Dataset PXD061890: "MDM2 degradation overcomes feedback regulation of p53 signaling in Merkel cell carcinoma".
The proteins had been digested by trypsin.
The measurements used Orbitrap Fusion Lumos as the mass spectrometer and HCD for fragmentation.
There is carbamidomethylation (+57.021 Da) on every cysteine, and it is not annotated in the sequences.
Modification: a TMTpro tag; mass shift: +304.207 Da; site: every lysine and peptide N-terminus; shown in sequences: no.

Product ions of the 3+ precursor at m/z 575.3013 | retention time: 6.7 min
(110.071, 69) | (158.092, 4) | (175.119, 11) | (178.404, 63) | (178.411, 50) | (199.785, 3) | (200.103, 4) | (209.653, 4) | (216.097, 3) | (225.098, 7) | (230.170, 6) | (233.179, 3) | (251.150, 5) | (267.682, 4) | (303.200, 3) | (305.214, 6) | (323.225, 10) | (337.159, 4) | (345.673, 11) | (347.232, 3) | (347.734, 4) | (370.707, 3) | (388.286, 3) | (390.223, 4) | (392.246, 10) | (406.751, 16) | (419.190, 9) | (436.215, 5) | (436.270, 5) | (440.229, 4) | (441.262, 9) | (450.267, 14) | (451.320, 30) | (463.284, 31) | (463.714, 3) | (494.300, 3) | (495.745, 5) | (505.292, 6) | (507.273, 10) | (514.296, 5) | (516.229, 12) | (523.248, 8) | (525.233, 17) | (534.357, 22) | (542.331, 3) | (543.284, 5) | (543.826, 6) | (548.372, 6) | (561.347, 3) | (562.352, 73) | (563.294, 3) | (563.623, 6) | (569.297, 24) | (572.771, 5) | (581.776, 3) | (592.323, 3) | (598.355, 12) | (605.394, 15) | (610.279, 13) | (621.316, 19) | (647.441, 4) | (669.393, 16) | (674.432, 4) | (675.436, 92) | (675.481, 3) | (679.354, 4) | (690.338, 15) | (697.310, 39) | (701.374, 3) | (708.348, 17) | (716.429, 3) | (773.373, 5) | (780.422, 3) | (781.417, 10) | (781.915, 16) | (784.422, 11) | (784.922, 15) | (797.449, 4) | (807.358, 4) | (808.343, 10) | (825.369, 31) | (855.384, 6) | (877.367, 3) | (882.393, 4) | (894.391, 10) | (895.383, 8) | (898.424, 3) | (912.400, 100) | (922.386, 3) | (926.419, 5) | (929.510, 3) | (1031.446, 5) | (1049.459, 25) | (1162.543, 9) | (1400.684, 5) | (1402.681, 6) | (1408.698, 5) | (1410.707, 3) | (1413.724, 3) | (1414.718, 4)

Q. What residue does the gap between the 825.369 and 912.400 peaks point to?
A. The step is 87.031; serine (S) has residue mass 87.032 and matches it.

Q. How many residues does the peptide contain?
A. 14 residues in total.

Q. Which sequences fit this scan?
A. SAVLHSQSSSSSSR
Probability: 0.99
Alternatives: none found

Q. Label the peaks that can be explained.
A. 110.07: imm H | 158.09: y1-NH3 | 175.12: y1 | 216.10: internal-SQ | 225.10: internal-HS | 251.15: internal-LH | 305.21: intact tag | 392.25: b1 | 406.75: b5^2 | 419.19: y4-NH3 | 436.22: y4 | 441.26: b6-H2O^2 | 450.27: b6^2 | 463.28: b2 | 505.29: b7-H2O^2 | 514.30: b7^2 | 516.23: y10-H2O^2 | 523.25: y5 | 525.23: y10^2 | 534.36: a3 | 562.35: b3 | 569.30: precursor-H2O^3 | 572.77: y11-H2O^2 | 581.78: y11^2 | 592.32: b9-H2O^2 | 610.28: y6 | 647.44: a4 | 675.44: b4 | 679.35: b11-H2O^2 | 697.31: y7 | 807.36: y8-H2O | 808.34: y8-NH3 | 825.37: y8 | 894.39: y9-H2O | 895.38: y9-NH3 | 912.40: y9 | 1031.45: y10-H2O | 1049.46: y10 | 1162.54: y11

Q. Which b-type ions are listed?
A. b1, b2, b3, b4, b5, b6 and b7.

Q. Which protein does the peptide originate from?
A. Chromodomain-helicase-DNA-binding protein 1-like (CHD1L, Q86WJ1), residues 880 to 893.